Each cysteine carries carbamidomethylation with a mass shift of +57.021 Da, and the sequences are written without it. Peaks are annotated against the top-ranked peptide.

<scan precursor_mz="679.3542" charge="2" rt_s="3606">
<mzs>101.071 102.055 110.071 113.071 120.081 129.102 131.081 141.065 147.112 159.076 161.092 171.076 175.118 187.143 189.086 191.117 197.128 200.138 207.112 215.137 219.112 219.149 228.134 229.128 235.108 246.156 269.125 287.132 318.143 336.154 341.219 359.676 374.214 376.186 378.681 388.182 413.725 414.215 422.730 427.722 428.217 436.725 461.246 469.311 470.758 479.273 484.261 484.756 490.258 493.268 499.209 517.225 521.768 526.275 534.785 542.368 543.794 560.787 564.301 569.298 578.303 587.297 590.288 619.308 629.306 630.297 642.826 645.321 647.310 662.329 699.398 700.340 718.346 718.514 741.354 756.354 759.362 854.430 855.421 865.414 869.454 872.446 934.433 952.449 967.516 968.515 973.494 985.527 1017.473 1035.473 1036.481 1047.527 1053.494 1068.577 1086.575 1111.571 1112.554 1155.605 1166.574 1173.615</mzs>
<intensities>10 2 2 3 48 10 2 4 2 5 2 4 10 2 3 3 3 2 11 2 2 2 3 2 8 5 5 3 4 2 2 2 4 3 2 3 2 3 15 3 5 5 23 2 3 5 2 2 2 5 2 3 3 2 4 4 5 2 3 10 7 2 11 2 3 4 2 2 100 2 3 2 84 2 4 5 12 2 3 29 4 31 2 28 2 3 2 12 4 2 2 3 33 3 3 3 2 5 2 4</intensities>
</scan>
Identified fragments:
- y_1 +R, 175.118
- y_4 +ESV, 490.258
- y_5 +E, 619.308
- y_6 +H, 756.354
- y_6(2+), 378.681
- y_7 +I, 869.454
- y_9 +EL, 1111.571
- b_3 +VFE, 376.186
- a_2, 219.149
- imm(E), 102.055
- imm(H), 110.071
- imm(F), 120.081
Candidate: VFELIHEESVR (very likely)
Precursor error: -7.3 ppm | Intensity explained: 12% | Bonds covered: 7 of 10
Probably co-isolated: GTQTEKNLLTSFAGESQAR (3+, m/z 680.01): b_2 159.076, y_2 246.156, b_3 287.132, y_3 374.214, b_4 388.182, y_4 461.246, b_5 517.225, y_5 590.288, b_6 645.321, y_6 647.310, y_7 718.346, b_7 759.362, y_8 865.414, b_8 872.446, y_9 952.449, b_9 985.527, y_10 1053.494, b_10 1086.575, y_11 1166.574, b_11 1173.615

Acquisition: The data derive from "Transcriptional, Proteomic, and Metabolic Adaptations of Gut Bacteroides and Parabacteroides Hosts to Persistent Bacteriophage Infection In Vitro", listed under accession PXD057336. The digest was prepared with trypsin. The fragmentation method was HCD, and the measurements were made on Orbitrap Exploris 480.